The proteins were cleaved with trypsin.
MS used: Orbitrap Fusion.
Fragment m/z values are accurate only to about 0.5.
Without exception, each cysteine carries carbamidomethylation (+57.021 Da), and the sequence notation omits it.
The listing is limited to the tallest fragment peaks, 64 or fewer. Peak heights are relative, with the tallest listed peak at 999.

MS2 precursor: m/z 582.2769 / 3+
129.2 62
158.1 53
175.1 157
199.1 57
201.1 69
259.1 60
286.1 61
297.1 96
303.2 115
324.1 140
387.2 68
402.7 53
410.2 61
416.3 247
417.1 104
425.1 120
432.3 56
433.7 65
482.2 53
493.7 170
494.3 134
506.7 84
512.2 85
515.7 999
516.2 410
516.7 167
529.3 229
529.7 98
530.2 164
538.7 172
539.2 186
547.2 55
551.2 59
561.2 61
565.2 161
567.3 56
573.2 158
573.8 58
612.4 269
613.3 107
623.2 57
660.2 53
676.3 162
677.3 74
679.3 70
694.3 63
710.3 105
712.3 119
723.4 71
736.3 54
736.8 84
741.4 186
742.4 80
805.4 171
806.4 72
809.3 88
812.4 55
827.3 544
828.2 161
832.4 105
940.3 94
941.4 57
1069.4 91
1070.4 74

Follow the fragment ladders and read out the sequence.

The precursor's neutral mass is 1743.809 Da, given m/z 582.2769 and charge 3+.

y ladder as read from the C-terminus, with water plus a proton (19.018) as the base:
y1 175.1: +156.1 = R
y2 303.2: +128.1 = K/Q
y3 416.3: +113.1 = L/I
y4 529.3: +113.0 = L/I
y5 676.3: +147.0 = a gap consistent with F, or M(+15.99)
y6 805.4: +129.1 = E
Mass difference, last y ion to MH+: 939.4 = residues left unassigned

b-ion ladder, read starting at the N-terminus, from a single proton (1.007):
b? 324.1: +323.1 = a gap that fits C(+57.02) + Y, or H + W (order open)
b? 425.1: +101.0 = T
b? 512.2: +87.1 = S
b? 712.3: +200.1 = a gap that fits A + E, or L/I + S, or T + V (order open)
b? 827.3: +115.0 = D
b? 940.3: +113.0 = L/I
b? 1069.4: +129.1 = E

What the steps support is <323.1>TS<200.1>DLE<147.0>LL(K/Q)R; they leave the rest open. Read L as L or I.

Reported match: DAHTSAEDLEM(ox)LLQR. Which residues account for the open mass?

Gap 323.1 -> DAH (323.123)
Gap 200.1 -> AE (200.080)
Gap 147.0 -> M(ox) (147.035)
Whole peptide: calculated 1743.810 Da, measured 1743.809.

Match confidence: firm
Fragment matches: y1-NH3 (158.1) | y1 (175.1) | y2-NH3 (286.1) | y2 (303.2) | b3 (324.1) | y3 (416.3) | b4 (425.1) | b5-H2O (494.3) | b5 (512.2) | y4 (529.3) | b6-H2O (565.2) | y5 (676.3) | y5 13C (677.3) | b7-H2O (694.3) | b7 (712.3) | y6 (805.4) | b8-H2O (809.3) | b8 (827.3) | b8 13C (828.2) | b9 (940.3) | b9 13C (941.4) | b10 (1069.4) | b10 13C (1070.4)